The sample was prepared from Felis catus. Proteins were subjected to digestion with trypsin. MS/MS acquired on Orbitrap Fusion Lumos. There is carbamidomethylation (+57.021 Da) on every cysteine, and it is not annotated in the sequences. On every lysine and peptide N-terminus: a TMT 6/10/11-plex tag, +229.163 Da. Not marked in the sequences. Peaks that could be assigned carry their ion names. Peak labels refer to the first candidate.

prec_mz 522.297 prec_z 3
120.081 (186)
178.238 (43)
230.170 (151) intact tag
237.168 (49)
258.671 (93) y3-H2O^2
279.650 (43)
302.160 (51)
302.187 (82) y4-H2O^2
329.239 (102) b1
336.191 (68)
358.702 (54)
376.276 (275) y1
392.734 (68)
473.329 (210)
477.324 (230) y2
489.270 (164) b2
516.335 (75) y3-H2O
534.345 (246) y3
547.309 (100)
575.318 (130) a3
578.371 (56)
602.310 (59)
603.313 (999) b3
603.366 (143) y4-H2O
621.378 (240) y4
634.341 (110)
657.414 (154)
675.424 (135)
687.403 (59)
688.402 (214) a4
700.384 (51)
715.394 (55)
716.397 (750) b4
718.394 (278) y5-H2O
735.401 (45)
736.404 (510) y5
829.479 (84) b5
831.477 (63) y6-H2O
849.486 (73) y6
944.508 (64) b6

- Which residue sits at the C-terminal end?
  Lysine, written K.

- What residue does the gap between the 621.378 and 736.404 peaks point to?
  The difference is 115.026, which corresponds to aspartate (D), residue mass 115.027.

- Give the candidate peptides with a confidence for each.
  VCNLIDSGTK (confidence 0.99)